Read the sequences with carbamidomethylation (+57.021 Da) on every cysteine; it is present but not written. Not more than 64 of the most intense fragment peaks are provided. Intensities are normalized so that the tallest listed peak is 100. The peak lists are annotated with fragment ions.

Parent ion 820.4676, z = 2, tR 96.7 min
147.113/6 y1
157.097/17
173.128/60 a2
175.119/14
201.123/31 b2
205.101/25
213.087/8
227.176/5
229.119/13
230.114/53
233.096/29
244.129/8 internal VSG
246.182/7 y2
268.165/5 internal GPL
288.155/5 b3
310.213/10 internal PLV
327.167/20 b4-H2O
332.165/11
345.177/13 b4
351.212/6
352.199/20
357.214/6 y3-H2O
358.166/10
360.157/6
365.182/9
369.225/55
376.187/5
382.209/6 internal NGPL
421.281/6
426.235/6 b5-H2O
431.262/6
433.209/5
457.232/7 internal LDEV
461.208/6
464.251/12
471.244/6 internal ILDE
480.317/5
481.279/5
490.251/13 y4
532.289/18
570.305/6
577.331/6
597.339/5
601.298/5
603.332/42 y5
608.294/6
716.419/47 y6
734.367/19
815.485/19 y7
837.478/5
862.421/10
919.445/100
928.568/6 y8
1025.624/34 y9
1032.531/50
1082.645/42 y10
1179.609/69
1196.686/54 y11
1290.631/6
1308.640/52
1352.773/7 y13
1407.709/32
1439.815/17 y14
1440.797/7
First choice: TVSGVNGPLVILDEVK [99%]
Mods: none
Chemical formula: C73H126N18O24
Monoisotopic mass: 1638.9192 Da
Matched intensity: 39%
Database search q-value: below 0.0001
Neutral mass: 1638.921 Da
Stretches of unproven order: T1-V2, D13-E14
Looks chimeric with: TMVEFLGQMAYPPR (2+, m/z 820.40): y1 175.119, b2 233.096, b3 332.165, y3 369.225, b4 461.208, y4 532.289, y6 734.367, y7 862.421, y8 919.445, y9 1032.531, y11 1308.640, y12 1407.709

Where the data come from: Sample conditions: organism: Cuerna striata; material: spermatostyles (pooled from several males); extract: SDS-PAGE gel slice, in-gel tryptic digest; fraction: gel slice 4. Cleaved with trypsin. The instrument was Orbitrap Fusion Lumos.